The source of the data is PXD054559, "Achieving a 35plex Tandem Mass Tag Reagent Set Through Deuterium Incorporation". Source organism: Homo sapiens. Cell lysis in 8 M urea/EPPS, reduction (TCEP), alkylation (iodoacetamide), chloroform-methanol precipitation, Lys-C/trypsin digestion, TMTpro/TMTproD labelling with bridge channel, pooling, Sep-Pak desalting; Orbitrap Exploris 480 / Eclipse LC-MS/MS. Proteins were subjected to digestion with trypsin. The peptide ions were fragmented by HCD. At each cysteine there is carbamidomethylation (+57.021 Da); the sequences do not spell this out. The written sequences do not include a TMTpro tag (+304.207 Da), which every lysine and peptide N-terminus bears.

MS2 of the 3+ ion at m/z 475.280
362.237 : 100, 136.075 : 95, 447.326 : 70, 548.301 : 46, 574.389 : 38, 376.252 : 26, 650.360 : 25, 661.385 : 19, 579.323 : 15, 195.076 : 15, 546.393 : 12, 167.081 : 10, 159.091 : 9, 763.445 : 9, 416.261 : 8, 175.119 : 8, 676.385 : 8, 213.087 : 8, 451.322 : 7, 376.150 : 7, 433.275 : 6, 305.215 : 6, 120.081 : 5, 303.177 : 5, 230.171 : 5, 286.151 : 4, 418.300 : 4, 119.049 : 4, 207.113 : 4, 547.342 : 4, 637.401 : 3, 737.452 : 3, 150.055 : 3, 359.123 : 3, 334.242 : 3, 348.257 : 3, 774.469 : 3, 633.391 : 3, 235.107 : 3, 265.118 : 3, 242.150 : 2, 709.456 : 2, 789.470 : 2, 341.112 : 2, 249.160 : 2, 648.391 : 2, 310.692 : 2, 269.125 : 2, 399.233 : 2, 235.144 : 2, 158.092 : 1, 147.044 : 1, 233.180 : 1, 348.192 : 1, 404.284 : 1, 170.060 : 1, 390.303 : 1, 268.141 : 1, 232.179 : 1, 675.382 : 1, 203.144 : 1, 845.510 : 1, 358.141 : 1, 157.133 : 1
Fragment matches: 136.075 [Imm-Y]; 158.092 [y1-NH3+]; 175.119 [y1+]; 286.151 [y2-NH3+]; 303.177 [y2+]; 305.215 [cleaved tag]; 348.192 [internal LAY]; 399.233 [y3-NH3+]; 416.261 [y3+]; 433.275 [b1+]; 548.301 [b2+]; 579.323 [y4+]; 633.391 [a3+]; 650.360 [y5+]; 661.385 [b3+]; 763.445 [y6+]; 774.469 [b4+]; 845.510 [b5+]
Candidate: QDLLAYLQR
Reliability: 99%
Competing matches: none found
PTMs: only the fixed ones; Calculated monoisotopic mass: 1422.8156 Da; Share of listed intensity explained: 40%; Order taken from the database: none